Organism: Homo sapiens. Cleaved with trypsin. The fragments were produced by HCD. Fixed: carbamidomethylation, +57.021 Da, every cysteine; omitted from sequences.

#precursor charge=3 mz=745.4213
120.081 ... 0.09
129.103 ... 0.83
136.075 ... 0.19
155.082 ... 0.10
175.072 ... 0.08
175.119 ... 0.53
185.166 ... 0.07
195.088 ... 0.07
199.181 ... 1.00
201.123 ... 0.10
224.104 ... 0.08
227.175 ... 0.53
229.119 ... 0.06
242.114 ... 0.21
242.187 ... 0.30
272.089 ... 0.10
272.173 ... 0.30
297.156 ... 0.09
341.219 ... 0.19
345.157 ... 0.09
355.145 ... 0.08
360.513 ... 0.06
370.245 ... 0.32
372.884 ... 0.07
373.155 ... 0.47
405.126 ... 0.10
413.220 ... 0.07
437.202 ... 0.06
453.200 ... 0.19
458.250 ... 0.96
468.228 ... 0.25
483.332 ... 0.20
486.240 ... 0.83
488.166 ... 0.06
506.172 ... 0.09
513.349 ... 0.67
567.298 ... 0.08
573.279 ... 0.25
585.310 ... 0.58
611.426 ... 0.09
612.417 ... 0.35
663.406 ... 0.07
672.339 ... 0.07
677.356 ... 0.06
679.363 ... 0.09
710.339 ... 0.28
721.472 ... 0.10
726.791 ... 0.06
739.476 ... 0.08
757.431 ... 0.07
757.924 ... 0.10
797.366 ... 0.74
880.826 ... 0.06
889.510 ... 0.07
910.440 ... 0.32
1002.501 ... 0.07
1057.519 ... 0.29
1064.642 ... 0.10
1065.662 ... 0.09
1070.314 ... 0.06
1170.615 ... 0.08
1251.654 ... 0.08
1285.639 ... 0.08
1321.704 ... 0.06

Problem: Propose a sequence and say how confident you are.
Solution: LKQLKQPIDIFLSHDWPR
Confidence in the match: 99%
Next best: none

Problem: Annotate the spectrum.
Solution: 458.250 (y3), 797.366 (y6), 175.119 (y1), 910.440 (y7), 370.245 (b3), 242.187 (b2), 272.173 (y2), 1057.519 (y8), 710.339 (y5), 573.279 (y4), 483.332 (b4), 1064.642 (b9), 721.472 (b6-H2O), 120.081 (Imm-F), 611.426 (b5), 1285.639 (y10), 739.476 (b6), 1170.615 (y9)

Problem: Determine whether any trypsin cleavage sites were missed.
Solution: 2 in total, after K2 and K5.

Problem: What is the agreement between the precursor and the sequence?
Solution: The theoretical m/z is 745.4197, which gives an error of +2.2 ppm.

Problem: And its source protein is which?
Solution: Lariat debranching enzyme (DBR1, Q9UK59), residues 161 to 178.

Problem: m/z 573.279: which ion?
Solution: The peak at m/z 573.279 is assigned to y4, which represents the last 4 residues (DWPR), charge 1+.